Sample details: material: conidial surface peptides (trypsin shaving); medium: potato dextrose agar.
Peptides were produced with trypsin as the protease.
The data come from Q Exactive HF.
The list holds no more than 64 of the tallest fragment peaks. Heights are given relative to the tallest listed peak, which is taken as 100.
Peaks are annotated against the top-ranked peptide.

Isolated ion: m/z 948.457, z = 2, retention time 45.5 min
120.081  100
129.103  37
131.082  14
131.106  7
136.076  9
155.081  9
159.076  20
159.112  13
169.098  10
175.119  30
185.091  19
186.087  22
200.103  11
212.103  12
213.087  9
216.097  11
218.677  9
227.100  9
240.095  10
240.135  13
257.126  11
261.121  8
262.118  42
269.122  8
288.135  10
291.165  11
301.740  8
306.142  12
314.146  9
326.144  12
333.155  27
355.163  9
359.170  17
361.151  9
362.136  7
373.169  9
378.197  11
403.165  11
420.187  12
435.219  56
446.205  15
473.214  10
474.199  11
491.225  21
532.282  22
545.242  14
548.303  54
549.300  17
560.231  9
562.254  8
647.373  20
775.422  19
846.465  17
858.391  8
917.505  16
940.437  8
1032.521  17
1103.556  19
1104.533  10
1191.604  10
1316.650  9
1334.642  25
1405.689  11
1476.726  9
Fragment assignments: 291.17 -> y3, 378.20 -> y4, 435.22 -> y5, 548.30 -> y6, 647.37 -> y7, 775.42 -> y8, 846.47 -> y9, 917.51 -> y10, 1032.52 -> y11, 1103.56 -> y12, 1334.64 -> y15, 1405.69 -> y16, 1476.73 -> y17, 159.08 -> b2, 306.14 -> b3, 420.19 -> b4, 491.23 -> b5, 562.25 -> b6, 129.10 -> y1-H2O, 1316.65 -> y15-H2O, 288.14 -> b3-H2O, 403.17 -> b4-NH3, 473.21 -> b5-H2O, 474.20 -> b5-NH3, 545.24 -> b6-NH3, 131.08 -> a2, 186.09 -> int. NA, 200.10 -> int. AQ, 216.10 -> int. AGS, 257.13 -> int. NAA, 262.12 -> int. FN, 314.15 -> int. NAAG, 333.16 -> int. AFN, 120.08 -> F immonium
Sequence: SAFNAAGSSADAAQVLGSGSK (0.99)
Modified residues: none | Formula: C78H126N24O31 | Backbone bonds with an ion: 15 of 20 | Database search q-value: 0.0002 | Order not shown by the fragments: S1-A2, G7-S9, G19-K21